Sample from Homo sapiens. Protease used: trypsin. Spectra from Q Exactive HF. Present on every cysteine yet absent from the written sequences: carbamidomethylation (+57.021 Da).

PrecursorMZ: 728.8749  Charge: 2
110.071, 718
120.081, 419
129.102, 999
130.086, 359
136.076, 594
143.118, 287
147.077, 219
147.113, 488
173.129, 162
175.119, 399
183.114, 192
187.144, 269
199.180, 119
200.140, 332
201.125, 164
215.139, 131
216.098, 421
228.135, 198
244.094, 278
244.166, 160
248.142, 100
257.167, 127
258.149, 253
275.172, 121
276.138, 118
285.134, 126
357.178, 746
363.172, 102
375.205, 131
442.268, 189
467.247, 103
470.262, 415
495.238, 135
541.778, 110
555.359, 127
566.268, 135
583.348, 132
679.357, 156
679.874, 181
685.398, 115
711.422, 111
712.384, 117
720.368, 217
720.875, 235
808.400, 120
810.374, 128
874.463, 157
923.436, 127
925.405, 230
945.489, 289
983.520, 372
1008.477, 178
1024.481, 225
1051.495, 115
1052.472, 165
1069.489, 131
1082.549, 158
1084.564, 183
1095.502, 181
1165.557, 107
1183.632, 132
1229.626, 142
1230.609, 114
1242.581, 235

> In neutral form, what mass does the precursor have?
Applying (m/z − 1.00728) × 2 yields 1455.735 Da.

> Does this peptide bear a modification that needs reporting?
Nope.

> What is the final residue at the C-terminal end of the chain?
Lysine (K).

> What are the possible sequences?
1) QVFHALEDELQK (confidence 99%)

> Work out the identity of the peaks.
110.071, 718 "H immonium"
120.081, 419 "F immonium"
129.102, 999 "y1-H2O"
130.086, 359 "y1-NH3"
136.076, 594 "unknown"
143.118, 287 "unknown"
147.077, 219 "unknown"
147.113, 488 "y1"
173.129, 162 "unknown"
175.119, 399 "unknown"
183.114, 192 "unknown"
187.144, 269 "unknown"
199.180, 119 "unknown"
200.140, 332 "a2"
201.125, 164 "unknown"
215.139, 131 "unknown"
216.098, 421 "unknown"
228.135, 198 "b2"
244.094, 278 "unknown"
244.166, 160 "unknown"
248.142, 100 "unknown"
257.167, 127 "unknown"
258.149, 253 "unknown"
275.172, 121 "y2"
276.138, 118 "unknown"
285.134, 126 "unknown"
357.178, 746 "unknown"
363.172, 102 "unknown"
375.205, 131 "b3"
442.268, 189 "unknown"
467.247, 103 "unknown"
470.262, 415 "unknown"
495.238, 135 "b4-NH3"
541.778, 110 "y9++"
555.359, 127 "unknown"
566.268, 135 "b5-NH3"
583.348, 132 "unknown"
679.357, 156 "b6-NH3"
679.874, 181 "unknown"
685.398, 115 "unknown"
711.422, 111 "unknown"
712.384, 117 "unknown"
720.368, 217 "p-NH3++"
720.875, 235 "p-NH3++ iso1"
808.400, 120 "b7-NH3"
810.374, 128 "unknown"
874.463, 157 "unknown"
923.436, 127 "b8-NH3"
925.405, 230 "unknown"
945.489, 289 "y8"
983.520, 372 "unknown"
1008.477, 178 "unknown"
1024.481, 225 "unknown"
1051.495, 115 "b9-H2O"
1052.472, 165 "b9-NH3"
1069.489, 131 "b9"
1082.549, 158 "y9"
1084.564, 183 "unknown"
1095.502, 181 "unknown"
1165.557, 107 "b10-NH3"
1183.632, 132 "unknown"
1229.626, 142 "y10"
1230.609, 114 "unknown"
1242.581, 235 "unknown"

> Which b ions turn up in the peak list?
b2, b3 and b9.

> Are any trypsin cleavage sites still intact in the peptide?
No.

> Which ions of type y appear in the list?
y1, y2, y8, y9 and y10.